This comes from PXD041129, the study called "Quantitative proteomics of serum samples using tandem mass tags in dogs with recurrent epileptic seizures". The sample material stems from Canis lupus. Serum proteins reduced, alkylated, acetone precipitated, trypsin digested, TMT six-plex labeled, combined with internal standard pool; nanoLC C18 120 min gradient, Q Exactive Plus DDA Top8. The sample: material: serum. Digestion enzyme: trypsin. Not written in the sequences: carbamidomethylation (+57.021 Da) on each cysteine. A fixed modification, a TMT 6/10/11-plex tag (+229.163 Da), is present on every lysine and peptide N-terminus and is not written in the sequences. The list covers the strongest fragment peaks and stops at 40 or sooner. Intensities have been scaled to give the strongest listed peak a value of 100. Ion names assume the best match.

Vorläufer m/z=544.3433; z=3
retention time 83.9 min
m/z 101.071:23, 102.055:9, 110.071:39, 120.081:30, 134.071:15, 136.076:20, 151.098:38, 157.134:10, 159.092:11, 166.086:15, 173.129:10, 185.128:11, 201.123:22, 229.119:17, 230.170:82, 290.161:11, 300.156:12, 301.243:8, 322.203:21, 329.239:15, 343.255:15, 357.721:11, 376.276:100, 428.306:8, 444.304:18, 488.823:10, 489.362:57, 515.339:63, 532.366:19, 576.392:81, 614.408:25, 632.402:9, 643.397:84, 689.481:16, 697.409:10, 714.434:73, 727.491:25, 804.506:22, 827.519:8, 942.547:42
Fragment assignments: immonium Q at 101.071 | int AL-CO at 157.134 | int LS-CO at 173.129 | int AL at 185.128 | int LS at 201.123 | int LD at 229.119 | intact tag at 230.170 | int ALD at 300.156 | b1 at 343.255 | y1 at 376.276 | b2 at 444.304 | y2 at 489.362 | b3 at 515.339 | y3 at 576.392 | b4 at 643.397 | y4 at 689.481 | b5-NH3 at 697.409 | b5 at 714.434 | y5 at 804.506 | b6 at 827.519 | b7 at 942.547
Peptide candidates:
* LTAQALDLSLK, probability 99%
Modifications: only the fixed ones
Calculated mass: 1630.0071 Da
Matched intensity: 70%
Backbone bonds with an ion: 10 of 10
Protein: Inter-alpha-trypsin inhibitor heavy chain H3 (ITIH3, A0A8P0SJ97)
Measured neutral mass: 1630.008 Da